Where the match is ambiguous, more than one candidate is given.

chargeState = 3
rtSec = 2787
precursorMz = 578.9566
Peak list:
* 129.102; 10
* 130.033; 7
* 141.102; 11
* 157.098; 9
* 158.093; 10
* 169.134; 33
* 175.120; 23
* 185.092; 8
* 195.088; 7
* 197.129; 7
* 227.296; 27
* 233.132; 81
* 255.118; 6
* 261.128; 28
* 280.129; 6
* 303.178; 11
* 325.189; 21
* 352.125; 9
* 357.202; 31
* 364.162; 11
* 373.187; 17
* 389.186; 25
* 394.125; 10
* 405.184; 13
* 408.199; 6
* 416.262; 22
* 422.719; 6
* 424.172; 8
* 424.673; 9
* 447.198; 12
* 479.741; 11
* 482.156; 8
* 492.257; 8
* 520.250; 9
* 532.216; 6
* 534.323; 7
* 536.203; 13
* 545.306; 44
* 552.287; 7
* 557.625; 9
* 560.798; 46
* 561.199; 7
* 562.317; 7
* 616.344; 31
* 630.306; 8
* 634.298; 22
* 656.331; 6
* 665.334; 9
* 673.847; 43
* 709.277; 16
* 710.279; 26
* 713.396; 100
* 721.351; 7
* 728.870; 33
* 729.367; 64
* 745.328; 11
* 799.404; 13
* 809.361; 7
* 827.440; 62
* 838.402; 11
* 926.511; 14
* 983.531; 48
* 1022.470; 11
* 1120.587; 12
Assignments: y(1)+ 175.120; y(2)+ 303.178; y(3)+ 416.262; y(4)+ 545.306; y(5)+ 616.344; y(6)+ 713.396; y(6)++ 357.202; y(7)+ 827.440; y(8)+ 926.511; y(9)+ 983.531; y(10)+ 1120.587; y(10)++ 560.798; y(12)++ 673.847; y(13)+++ 492.257; b(2)+ 261.128; b(3)+ 389.186; b(7)+ 809.361; b(7)++ 405.184; b(9)+ 1022.470; y(1)-NH3+ 158.093; y(10)-NH3++ 552.287; y(12)-NH3++ 665.334; y(13)-H2O++ 728.870; y(13)-NH3++ 729.367; b(2)-CH4SO+ 197.129; b(3)-CH4SO+ 325.189; a(2)+ 233.132; p-CH4SO+++ 557.625; int. GV-CO 129.102; int. GV 157.098; int. HG 195.088; int. PEH 364.162; int. HGVN 408.199; int. PEHGV 520.250; int. PEHGVN 634.298
Match: M(ox)LQPEHGVNPAEIQR, 0.99
Modified residues: oxidation on M1 | Precursor mass error: -2.3 ppm | Intensity explained: 73% | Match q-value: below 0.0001 | Observed mass: 1733.848 Da | Order taken from the database: M1-L2, P4-E5

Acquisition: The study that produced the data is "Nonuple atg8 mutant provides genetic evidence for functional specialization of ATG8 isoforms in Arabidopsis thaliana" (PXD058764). The sample under study is from Arabidopsis thaliana. Sample details: strain: Col-0; material: seedlings, 7-day-old; extract: streptavidin pull-down of biotinylated proteins, on-bead trypsin digest. Digested with trypsin. MS/MS on Orbitrap Exploris 480, fragmentation by HCD.